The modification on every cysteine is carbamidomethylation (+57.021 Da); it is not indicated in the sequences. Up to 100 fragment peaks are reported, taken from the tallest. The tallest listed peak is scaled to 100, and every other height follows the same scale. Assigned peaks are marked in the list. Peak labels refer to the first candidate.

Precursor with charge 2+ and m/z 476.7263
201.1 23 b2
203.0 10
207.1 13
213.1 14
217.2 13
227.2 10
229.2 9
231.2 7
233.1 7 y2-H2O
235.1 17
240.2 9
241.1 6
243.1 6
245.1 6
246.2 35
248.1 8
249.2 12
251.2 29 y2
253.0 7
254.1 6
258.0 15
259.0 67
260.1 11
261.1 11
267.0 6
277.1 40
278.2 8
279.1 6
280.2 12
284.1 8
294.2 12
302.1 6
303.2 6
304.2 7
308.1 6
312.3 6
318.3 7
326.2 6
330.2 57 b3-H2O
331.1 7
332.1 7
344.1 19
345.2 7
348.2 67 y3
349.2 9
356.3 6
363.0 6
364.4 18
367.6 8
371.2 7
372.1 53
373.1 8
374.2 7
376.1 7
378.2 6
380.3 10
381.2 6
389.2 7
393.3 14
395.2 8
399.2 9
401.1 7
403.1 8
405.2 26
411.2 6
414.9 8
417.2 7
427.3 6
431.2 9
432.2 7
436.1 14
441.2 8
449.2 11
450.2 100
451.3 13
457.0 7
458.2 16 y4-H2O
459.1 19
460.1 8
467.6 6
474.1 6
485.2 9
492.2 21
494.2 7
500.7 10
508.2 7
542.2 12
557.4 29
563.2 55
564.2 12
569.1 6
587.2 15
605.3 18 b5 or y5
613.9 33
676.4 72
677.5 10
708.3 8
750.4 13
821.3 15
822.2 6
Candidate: LSFEQPTM, 65%
Observed mass: 951.438 Da

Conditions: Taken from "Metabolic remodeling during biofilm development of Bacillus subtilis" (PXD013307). Sample from Bacillus subtilis subsp. subtilis NCIB 3610 = ATCC 6051 = DSM 10. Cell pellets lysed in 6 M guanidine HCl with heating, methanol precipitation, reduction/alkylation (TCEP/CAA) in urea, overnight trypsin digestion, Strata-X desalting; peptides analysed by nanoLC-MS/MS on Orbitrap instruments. Sample details: strain: NCIB 3610; material: pellicle biofilm cells; time: 32 h. The protease here was trypsin. How were the ions fragmented? By HCD. Fragments were measured at unit resolution, so match them within 0.5 m/z.